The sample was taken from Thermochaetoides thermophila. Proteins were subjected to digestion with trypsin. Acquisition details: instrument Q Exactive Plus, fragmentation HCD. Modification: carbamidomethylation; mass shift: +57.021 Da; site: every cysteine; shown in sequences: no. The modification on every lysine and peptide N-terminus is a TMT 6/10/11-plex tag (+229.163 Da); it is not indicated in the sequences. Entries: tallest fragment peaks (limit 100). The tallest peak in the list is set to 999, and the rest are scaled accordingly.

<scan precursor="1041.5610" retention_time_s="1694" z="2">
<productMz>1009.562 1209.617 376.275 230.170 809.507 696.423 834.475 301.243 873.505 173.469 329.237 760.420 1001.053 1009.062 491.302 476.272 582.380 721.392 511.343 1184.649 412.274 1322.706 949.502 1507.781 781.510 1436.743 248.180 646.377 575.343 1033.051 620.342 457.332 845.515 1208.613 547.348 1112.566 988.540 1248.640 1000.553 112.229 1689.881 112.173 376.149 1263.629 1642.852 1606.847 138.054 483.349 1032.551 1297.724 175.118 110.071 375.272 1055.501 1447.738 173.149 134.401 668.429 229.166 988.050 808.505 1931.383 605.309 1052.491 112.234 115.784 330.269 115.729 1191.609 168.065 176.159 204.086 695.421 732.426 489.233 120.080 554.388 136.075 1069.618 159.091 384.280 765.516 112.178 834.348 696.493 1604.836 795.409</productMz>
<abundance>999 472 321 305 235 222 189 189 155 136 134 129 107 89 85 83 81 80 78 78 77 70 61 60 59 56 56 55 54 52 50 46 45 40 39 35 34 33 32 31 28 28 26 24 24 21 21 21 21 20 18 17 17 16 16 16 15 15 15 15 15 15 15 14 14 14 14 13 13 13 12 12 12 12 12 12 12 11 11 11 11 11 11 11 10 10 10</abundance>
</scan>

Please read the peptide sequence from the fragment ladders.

Precursor: m/z 1041.5610; charge: 2+; neutral mass: 2081.107 Da.

y ions read from the C-terminal end; the starting point is water plus a proton (19.018):
y1 376.275: +357.257 = K(+229.16)
y2 491.302: +115.027 = D
y3 620.342: +129.040 = E
y4 721.392: +101.050 = T
y5 834.475: +113.083 = L/I
y6 949.502: +115.027 = D
y7 1112.566: +163.064 = Y
y8 1209.617: +97.051 = P
y9 1322.706: +113.089 = L/I
y10 1436.743: +114.037 = N
y11 1507.781: +71.038 = A
y12 1606.847: +99.066 = V
From the final y ion to the full peptide (MH+): 475.27 = a gap that may be M(+15.99) + V, after taking off the terminal +229.16 (this step gives no order)

Series: b; read from: N-terminus; start: a proton (1.007):
b1 329.237: +328.230 = V with the terminal +229.16
b2 476.272: +147.035 = M(+15.99)
b3 575.343: +99.071 = V
b4 646.377: +71.034 = A
b5 760.420: +114.043 = N
b6 873.505: +113.085 = L/I
b(n) 1248.640: +375.135 = an unresolved gap

Sequence matched: VM[+15.9949]VANLPYDLTEDK (theoretical mass 2081.112 Da). Telling L from I takes more than these masses.

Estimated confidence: high
What each peak is: 136.075 = Imm-Y, 230.170 = intact tag, 301.243 = a1, 329.237 = b1, 376.149 = internal PYD, 376.275 = y1, 412.274 = b2-CH4SO, 476.272 = b2, 489.233 = internal LPYD, 491.302 = y2, 511.343 = b3-CH4SO, 547.348 = a3, 575.343 = b3, 582.380 = b4-CH4SO, 605.309 = y8(2+), 620.342 = y3, 646.377 = b4, 696.423 = b5-CH4SO, 721.392 = y4, 732.426 = a5, 760.420 = b5, 795.409 = y12-NH3(2+), 809.507 = b6-CH4SO, 834.475 = y5, 845.515 = a6, 873.505 = b6, 949.502 = y6, 1009.562 = precursor-CH4SO(2+), 1032.551 = precursor-H2O(2+), 1033.051 = precursor-NH3(2+), 1069.618 = b8-CH4SO, 1112.566 = y7, 1184.649 = b9-CH4SO, 1191.609 = y8-H2O, 1209.617 = y8, 1248.640 = b9, 1297.724 = b10-CH4SO, 1322.706 = y9, 1436.743 = y10, 1507.781 = y11, 1606.847 = y12, 1642.852 = b13-CH4SO, 1689.881 = y13-CH4SO